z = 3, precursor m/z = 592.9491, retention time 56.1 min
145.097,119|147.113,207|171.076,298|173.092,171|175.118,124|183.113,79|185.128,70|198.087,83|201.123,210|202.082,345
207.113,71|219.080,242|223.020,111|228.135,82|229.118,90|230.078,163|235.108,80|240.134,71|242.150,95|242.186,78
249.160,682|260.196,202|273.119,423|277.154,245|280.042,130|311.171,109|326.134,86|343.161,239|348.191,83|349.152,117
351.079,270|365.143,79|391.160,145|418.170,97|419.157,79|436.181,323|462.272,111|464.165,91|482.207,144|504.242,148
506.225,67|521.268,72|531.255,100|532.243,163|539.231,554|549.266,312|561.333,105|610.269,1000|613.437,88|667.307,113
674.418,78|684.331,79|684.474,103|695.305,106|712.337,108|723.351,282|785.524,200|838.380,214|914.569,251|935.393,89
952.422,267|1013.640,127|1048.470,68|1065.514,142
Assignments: y1 +K at 147.11, y2 +I at 260.20, y3 +C[+119.0041] at 482.21, y4 +G at 539.23, y5 +A at 610.27, y6 +L at 723.35, y7 +D at 838.38, y8 +N at 952.42, y9 +L at 1065.51, b2 +LY at 277.15, b5 +SNA at 549.27, y2-18 at 242.19, y8-17 at 935.39, y9-17 at 1048.47, b5-18 at 531.26, b5-17 at 532.24, b6-17 at 695.31, a2 at 249.16, a5 at 521.27, internal LA at 185.13, internal DL-28 at 201.12, internal SN at 202.08, internal AY-28 at 207.11, internal LN at 228.14, internal DL at 229.12, internal ND at 230.08, internal AY at 235.11, internal LAG at 242.15, internal SNA at 273.12, internal GC[+119.0041] at 280.04, internal LND at 343.16, internal AYL at 348.19, internal NAY at 349.15, internal AGC[+119.0041] at 351.08, internal YSN at 365.14, internal YSNA at 436.18, internal LAGC[+119.0041] at 464.17, internal YLND at 506.23
Proposed peptide: LYSNAYLNDLAGC[+119.0041]IK
How sure: good, 90%
Modifications: cysteinylation on C13
Chemical formula: C77H121N19O25S2
Calculated mass: 1775.8222 Da
Precursor mass error: +1.8 ppm
Backbone bonds with an ion: 11 of 14
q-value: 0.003
Protein: Aldehyde dehydrogenase 1A1 (ALDH1A1, P00352)
Residues: 114-128
Species: Homo sapiens

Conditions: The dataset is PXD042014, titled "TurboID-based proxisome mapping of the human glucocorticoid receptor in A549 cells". Sample origin: Homo sapiens. Sample details: strain: A549; material: cells; extract: streptavidin pull-down of biotinylated proteins. Digestion was done with trypsin. These are HCD spectra acquired on Q Exactive HF.